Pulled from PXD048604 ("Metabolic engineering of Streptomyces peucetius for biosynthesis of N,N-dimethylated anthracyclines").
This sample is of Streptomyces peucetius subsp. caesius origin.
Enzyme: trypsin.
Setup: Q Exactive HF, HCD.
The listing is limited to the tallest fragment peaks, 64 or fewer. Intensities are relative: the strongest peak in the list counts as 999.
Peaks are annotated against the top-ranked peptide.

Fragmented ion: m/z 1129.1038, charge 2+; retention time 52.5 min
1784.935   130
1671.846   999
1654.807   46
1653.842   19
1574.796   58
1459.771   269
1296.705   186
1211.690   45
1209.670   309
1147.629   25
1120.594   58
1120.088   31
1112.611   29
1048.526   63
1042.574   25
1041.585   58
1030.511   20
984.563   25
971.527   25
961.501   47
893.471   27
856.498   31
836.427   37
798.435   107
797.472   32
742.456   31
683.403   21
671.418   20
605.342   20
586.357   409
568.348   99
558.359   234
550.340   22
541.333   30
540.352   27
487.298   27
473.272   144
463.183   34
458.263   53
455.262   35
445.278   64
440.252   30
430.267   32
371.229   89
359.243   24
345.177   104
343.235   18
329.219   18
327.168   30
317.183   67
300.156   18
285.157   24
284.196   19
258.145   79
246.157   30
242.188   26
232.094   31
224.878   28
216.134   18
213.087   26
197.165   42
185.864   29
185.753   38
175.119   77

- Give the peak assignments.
  y1 +R 175.119
y2 +A 246.157
y3 +L 359.243
y4 +Q 487.298
y6 +LA 671.418
y7 +A 742.456
y8 +N 856.498
y9 +Q 984.563
y10 +G 1041.585
y11 +A 1112.611
y12 +P 1209.670
y12++ 605.342
y13 +S 1296.705
y14 +Y 1459.771
y15 +D 1574.796
y16 +P 1671.846
y16++ 836.427
y17 +L 1784.935
b2 +KS 216.134
b5 +SGL 473.272
b6 +L 586.357
b7 +P 683.403
b8 +D 798.435
b9 +Y 961.501
b10 +S 1048.526
y16-H2O 1653.842
y16-NH3 1654.807
b3-H2O 285.157
b5-H2O 455.262
b6-H2O 568.348
b10-H2O 1030.511
a5 445.278
a6 558.359
p-H2O++ 1120.088
p-NH3++ 1120.594
internal PD 213.087
internal SSG 232.094
internal SGL 258.145
internal GLL 284.196
internal SSGL 345.177
internal SGLL 371.229
internal PDYS 463.183

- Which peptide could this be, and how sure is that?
  1. KSSGLLPDYSPAGQNALAQLAR [0.99]